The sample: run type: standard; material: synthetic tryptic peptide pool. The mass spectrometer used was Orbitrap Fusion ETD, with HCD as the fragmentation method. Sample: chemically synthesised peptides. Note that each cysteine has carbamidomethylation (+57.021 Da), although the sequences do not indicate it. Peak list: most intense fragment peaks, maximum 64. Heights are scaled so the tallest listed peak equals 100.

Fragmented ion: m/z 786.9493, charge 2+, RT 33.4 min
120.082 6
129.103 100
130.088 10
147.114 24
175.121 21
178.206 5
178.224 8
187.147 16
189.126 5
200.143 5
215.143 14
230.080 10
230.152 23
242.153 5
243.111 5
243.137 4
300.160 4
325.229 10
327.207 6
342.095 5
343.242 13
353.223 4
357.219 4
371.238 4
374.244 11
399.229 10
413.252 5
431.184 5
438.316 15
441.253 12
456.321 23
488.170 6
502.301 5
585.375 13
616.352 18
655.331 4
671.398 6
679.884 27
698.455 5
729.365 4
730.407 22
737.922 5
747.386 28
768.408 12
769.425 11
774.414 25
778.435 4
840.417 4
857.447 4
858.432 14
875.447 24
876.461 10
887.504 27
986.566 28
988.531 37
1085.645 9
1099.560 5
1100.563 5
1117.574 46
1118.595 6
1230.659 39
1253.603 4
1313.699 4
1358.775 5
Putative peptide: ITKLELQMNQNIK (99%)
Calculated mass: 1571.8705 Da
Intensity explained: 70%
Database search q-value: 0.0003
Order taken from the database: none
Peaks accounted for: y(1)-H2O = 129.10; y(1)-NH3 = 130.09; y(1) = 147.11; a(2) = 187.15; b(2) = 215.14; int TK = 230.15; int LQ = 242.15; int NQ = 243.11; int LE = 243.14; b(3)-H2O = 325.23; b(3) = 343.24; int KLE-H2O = 353.22; y(3)-NH3 = 357.22; int KLE = 371.24; y(3) = 374.24; b(4)-H2O = 438.32; b(4) = 456.32; y(4) = 502.30; b(5) = 585.38; y(5) = 616.35; y(11)++ = 679.88; b(6) = 698.46; y(12)++ = 730.41; y(6) = 747.39; precursor-NH3++ = 778.44; y(7)-NH3 = 858.43; y(7) = 875.45; y(7) iso1 = 876.46; y(8) = 988.53; y(9)-H2O = 1099.56; y(9)-NH3 = 1100.56; y(9) = 1117.57; y(9) iso1 = 1118.60; y(10) = 1230.66; b(11) = 1313.70; y(11) = 1358.78